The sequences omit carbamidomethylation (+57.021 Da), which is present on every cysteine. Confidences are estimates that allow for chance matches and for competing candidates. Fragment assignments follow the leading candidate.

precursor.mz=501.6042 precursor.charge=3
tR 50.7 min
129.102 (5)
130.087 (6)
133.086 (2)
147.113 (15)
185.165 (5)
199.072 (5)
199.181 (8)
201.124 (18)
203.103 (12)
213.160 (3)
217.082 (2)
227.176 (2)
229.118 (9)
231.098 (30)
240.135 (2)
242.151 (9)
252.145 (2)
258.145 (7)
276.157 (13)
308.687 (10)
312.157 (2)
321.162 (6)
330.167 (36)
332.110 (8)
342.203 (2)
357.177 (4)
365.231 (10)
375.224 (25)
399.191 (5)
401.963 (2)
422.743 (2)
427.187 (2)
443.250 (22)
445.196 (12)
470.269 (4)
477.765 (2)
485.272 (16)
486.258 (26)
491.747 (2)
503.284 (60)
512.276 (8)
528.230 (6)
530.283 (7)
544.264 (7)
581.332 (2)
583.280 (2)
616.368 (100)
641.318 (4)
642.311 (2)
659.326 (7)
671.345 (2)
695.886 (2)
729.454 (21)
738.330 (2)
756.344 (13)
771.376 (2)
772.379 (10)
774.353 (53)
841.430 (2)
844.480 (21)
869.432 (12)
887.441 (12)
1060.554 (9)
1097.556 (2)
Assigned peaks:
y1	147.11
y2	276.16
y3	375.22
y4	503.28
y4++	252.15
y5	616.37
y5++	308.69
y6	729.45
y6++	365.23
y7	844.48
y7++	422.74
y9	1060.55
b2	231.10
b3	330.17
b4	443.25
b5	530.28
b6	659.33
b7	774.35
b8	887.44
y1-H2O	129.10
y1-NH3	130.09
y2-H2O	258.15
y4-H2O	485.27
y4-NH3	486.26
b3-H2O	312.16
b5-H2O	512.28
b6-H2O	641.32
b7-H2O	756.34
b8-H2O	869.43
a2	203.10
internal VL-CO	185.17
internal SE-H2O	199.07
internal LL-CO	199.18
internal LS	201.12
internal VL	213.16
internal SE	217.08
internal LL	227.18
internal EV	229.12
internal LQ	242.15
internal SED	332.11
internal EVL	342.20
internal QVE	357.18
internal LSED	445.20
Sequence: TEVLSEDLLQVEK, 0.99
Modified residues: none
Chemical formula: C65H111N15O25
Calculated mass: 1501.7876 Da
Intensity explained: 91%
Bond coverage: 11 of 12
Source protein: Rho GTPase-activating protein 44 (ARHGAP44, Q17R89)
Position in protein: 22-34
Protein's organism: Homo sapiens
Precursor neutral mass: 1501.791 Da

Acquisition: Sample from Homo sapiens. Proteolysis was carried out with trypsin. The fragments were produced by HCD.